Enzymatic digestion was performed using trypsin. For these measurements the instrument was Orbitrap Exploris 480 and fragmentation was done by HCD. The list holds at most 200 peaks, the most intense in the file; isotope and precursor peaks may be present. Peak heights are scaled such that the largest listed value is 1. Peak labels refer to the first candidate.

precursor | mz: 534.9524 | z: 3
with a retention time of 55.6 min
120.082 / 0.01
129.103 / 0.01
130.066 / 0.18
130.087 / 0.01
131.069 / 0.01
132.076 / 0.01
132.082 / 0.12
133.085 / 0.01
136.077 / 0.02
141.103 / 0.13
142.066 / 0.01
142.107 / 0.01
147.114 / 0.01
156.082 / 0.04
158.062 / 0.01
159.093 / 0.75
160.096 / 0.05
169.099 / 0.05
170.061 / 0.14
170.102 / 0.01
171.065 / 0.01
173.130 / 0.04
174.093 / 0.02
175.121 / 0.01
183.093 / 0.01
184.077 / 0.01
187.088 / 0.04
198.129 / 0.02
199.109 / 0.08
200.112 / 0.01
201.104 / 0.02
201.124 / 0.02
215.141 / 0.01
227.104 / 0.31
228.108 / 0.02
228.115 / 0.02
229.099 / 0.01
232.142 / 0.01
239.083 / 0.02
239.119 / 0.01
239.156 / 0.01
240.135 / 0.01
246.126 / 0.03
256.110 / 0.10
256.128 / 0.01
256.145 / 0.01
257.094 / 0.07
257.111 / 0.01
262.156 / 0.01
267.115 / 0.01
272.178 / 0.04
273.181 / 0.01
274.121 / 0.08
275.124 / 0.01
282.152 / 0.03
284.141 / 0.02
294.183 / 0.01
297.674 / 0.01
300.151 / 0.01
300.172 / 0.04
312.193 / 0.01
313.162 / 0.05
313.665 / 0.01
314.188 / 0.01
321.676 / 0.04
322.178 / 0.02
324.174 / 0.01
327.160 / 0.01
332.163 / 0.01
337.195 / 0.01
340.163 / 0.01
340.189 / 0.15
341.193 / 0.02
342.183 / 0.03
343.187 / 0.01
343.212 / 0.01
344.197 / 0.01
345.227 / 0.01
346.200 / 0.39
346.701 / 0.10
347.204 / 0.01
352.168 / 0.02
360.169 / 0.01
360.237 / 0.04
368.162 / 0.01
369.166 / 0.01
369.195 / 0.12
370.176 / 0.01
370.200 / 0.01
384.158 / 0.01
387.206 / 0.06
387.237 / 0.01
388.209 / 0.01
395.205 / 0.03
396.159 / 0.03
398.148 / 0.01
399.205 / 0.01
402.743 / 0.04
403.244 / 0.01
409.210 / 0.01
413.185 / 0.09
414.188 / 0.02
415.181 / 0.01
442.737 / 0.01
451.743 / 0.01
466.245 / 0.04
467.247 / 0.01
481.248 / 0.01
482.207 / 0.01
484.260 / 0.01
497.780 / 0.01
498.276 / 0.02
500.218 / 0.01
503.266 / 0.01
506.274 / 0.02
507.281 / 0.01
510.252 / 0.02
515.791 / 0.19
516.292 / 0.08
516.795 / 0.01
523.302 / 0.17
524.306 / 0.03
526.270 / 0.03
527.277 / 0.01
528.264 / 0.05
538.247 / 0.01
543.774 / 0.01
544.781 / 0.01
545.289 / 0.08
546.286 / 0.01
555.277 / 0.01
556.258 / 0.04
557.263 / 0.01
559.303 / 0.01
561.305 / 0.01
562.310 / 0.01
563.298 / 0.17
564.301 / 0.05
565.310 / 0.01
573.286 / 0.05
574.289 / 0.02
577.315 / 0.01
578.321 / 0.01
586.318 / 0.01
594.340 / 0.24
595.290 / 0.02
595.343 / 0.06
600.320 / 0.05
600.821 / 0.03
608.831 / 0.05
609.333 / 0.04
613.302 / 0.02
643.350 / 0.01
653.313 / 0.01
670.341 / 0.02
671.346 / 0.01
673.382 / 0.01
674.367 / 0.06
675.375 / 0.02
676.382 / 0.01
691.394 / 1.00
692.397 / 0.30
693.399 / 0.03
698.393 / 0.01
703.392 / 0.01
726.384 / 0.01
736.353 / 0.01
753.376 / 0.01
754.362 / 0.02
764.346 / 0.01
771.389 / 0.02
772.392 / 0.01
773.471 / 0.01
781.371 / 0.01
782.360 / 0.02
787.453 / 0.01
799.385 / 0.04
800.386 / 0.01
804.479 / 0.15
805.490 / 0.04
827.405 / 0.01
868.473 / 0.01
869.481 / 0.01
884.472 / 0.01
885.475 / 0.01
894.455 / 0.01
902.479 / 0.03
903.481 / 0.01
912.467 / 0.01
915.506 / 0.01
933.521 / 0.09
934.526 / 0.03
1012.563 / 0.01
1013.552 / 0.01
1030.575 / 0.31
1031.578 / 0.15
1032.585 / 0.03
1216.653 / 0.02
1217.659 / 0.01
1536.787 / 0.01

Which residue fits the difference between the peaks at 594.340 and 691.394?
Gap 97.054: proline (P), residue mass 97.053.

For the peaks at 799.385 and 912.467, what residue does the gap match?
The gap amounts to 113.082; the matching residue is leucine or isoleucine (L/I) at residue mass 113.084.

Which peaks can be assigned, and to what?
147.114 is y_1; 360.237 is y_3; 523.302 is y_4; 262.156 is y_4^2+; 594.340 is y_5; 297.674 is y_5^2+; 691.394 is y_6; 346.200 is y_6^2+; 804.479 is y_7; 402.743 is y_7^2+; 933.521 is y_8; 1030.575 is y_9; 515.791 is y_9^2+; 1216.653 is y_10; 608.831 is y_10^2+; 274.121 is b_2; 387.206 is b_3; 573.286 is b_4; 670.341 is b_5; 799.385 is b_6; 912.467 is b_7; 129.103 is y_1-18; 130.087 is y_1-17; 343.212 is y_3-17; 506.274 is y_4-17; 577.315 is y_5-17; 674.367 is y_6-17; 787.453 is y_7-17; 915.506 is y_8-18; 1012.563 is y_9-18; 1013.552 is y_9-17; 600.320 is y_10-17^2+; 256.110 is b_2-18; 369.195 is b_3-18; 555.277 is b_4-18; 781.371 is b_6-18; 894.455 is b_7-18; 246.126 is a_2; 545.289 is a_4; 771.389 is a_6; 884.472 is a_7; 141.103 is internal-PA-28; 169.099 is internal-PA; 173.130 is internal-SI-28; 199.109 is internal-PE-28; 201.124 is internal-SI; 227.104 is internal-PE; 256.145 is internal-WP-28; 272.178 is internal-IW-28; 284.141 is internal-WP; 300.172 is internal-IW; 322.178 is internal-PEL-18; 332.163 is internal-PAY; 340.189 is internal-PEL; 413.185 is internal-WPE; 484.260 is internal-SIWP; 526.270 is internal-IWPE; 671.346 is internal-PELPAY; 136.077 is immonium Y; 159.093 is immonium W; 142.107 is internal-PA-28 isotope; 160.096 is immonium W isotope; 170.102 is internal-PA isotope; 200.112 is internal-PE-28 isotope; 228.108 is internal-PE isotope; 273.181 is internal-IW-28 isotope; 275.124 is b_2 isotope; 341.193 is internal-PEL isotope; 346.701 is y_6^2+ isotope; 347.204 is y_6^2+ 2nd isotope; 370.200 is b_3-18 isotope; 388.209 is b_3 isotope; 403.244 is y_7^2+ isotope; 414.188 is internal-WPE isotope; 507.281 is y_4-17 isotope; 516.292 is y_9^2+ isotope; 516.795 is y_9^2+ 2nd isotope; 524.306 is y_4 isotope; 527.277 is internal-IWPE isotope; 574.289 is b_4 isotope; 578.321 is y_5-17 isotope; 595.343 is y_5 isotope; 600.821 is y_10-17^2+ isotope; 609.333 is y_10^2+ isotope; 675.375 is y_6-17 isotope; 676.382 is y_6-17 2nd isotope; 692.397 is y_6 isotope; 693.399 is y_6 2nd isotope; 772.392 is a_6 isotope; 800.386 is b_6 isotope; 885.475 is a_7 isotope; 934.526 is y_8 isotope; 1031.578 is y_9 isotope; 1032.585 is y_9 2nd isotope; 1217.659 is y_10 isotope

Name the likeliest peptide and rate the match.
WSIWPELPAYGRK
Confidence: 0.99

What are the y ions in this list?
y1, y3, y4, y5, y6, y7, y8, y9 and y10.

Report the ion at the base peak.
Assignment for m/z 691.394: y_6, i.e. the last 6 residues (PAYGRK), charge 1+.

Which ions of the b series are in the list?
b2, b3, b4, b5, b6 and b7.